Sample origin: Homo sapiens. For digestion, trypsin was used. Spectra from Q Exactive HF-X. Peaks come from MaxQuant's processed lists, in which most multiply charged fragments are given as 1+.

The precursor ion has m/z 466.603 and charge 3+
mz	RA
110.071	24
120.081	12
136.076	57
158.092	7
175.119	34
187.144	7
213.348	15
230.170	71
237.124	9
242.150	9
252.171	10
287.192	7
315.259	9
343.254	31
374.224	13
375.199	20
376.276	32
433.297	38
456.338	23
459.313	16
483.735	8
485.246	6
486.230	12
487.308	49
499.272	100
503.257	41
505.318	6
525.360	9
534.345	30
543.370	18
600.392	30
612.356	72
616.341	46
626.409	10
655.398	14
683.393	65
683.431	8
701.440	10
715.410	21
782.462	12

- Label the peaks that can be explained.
  175.12 y(1)
375.20 y(3)
503.26 y(4)
616.34 y(5)
715.41 y(6)
287.19 b(1)
499.27 b(3)
612.36 b(4)
683.39 b(5)
782.46 b(6)
158.09 y(1)-NH3
485.25 y(4)-H2O
486.23 y(4)-NH3
655.40 a(5)
242.15 internal LQ
230.17 intact tag

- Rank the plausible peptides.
  1. [TMT6plex]-GPDLAVLQAER	secure

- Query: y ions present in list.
  y1, y3, y4, y5 and y6.

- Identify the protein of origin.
  Epidermal growth factor receptor kinase substrate 8-like protein 1 (EPS8L1, Q8TE68), residues 246 to 256.

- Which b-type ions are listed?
  b1, b3, b4, b5 and b6.